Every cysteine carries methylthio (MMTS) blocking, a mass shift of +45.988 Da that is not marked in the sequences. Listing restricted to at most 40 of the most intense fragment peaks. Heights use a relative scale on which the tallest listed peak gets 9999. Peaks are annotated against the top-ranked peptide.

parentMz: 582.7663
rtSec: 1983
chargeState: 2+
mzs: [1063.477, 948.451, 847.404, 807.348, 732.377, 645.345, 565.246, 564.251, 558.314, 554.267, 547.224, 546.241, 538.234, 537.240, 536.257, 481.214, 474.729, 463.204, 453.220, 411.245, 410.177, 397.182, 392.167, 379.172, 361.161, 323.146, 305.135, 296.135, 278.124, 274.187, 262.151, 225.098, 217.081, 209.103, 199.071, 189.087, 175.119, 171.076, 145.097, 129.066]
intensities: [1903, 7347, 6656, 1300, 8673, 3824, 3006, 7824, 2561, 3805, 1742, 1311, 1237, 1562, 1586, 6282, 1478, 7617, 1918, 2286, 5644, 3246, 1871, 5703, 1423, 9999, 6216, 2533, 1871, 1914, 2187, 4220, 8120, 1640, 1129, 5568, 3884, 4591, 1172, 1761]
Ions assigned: y1 at 175.119; y2 at 274.187; y3 at 411.245; y4 at 558.314; y5 at 645.345; y6 at 732.377; y7 at 847.404; y8 at 948.451; y8^2+ at 474.729; y9 at 1063.477; b2 at 217.081; b2-18 at 199.071; a2 at 189.087
Candidate peptides:
1) TDTDSSFHVR: 0.99
Modifications: none
Calculated monoisotopic mass: 1163.5207 Da
Precursor mass error: -2.3 ppm
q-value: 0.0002
Source protein: Uncharacterized protein (AXG93_2381s1380, A0A176VQ56)
Residues: 11-20
Organism: Marchantia polymorpha
Residues the ladder does not order: none

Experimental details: This one is from Marchantia polymorpha. Protein cleavage by trypsin. Instrument: Orbitrap Exploris 480, HCD.